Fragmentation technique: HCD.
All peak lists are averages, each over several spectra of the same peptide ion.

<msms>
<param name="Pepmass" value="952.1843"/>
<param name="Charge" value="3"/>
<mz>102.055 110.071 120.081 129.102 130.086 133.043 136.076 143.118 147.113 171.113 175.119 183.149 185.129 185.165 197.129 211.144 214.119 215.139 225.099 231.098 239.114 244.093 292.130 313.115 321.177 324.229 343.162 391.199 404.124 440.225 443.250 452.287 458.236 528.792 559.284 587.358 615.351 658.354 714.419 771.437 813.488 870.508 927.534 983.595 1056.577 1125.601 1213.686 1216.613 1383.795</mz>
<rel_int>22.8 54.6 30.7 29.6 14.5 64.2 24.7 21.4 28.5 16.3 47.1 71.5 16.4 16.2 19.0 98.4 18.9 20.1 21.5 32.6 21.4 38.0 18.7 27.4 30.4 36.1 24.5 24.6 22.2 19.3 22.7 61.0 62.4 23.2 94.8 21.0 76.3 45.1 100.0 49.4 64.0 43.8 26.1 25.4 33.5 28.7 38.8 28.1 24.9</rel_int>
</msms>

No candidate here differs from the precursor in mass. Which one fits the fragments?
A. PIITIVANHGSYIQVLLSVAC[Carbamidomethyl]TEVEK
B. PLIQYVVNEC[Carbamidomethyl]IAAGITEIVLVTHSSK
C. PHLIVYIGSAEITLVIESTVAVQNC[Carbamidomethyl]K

B, namely PLIQYVVNEC[Carbamidomethyl]IAAGITEIVLVTHSSK.

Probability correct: 0.99
Identified fragments:
- 102.055: imm(E)
- 110.071: imm(H)
- 129.102: y1-H2O
- 130.086: y1-NH3
- 133.043: imm(C(cam))
- 136.076: imm(Y)
- 143.118: int GI-CO
- 147.113: y1
- 171.113: int GI
- 183.149: a2
- 185.129: int IA
- 197.129: int IT-H2O
- 211.144: b2
- 214.119: int VN
- 215.139: int IT
- 225.099: int HS
- 231.098: int TE
- 239.114: int TH
- 244.093: int NE
- 292.130: int QY
- 321.177: y3
- 324.229: b3
- 343.162: int VNE
- 391.199: int QYV
- 404.124: int NEC[Carbamidomethyl]
- 440.225: y4-H2O
- 443.250: int TEIV
- 452.287: b4
- 458.236: y4
- 559.284: y5
- 587.358: a5
- 615.351: b5
- 658.354: y6
- 714.419: b6
- 771.437: y7
- 813.488: b7
- 870.508: y8
- 927.534: b8
- 983.595: y9
- 1056.577: b9
- 1213.686: y11
- 1216.613: b10
- 1383.795: y13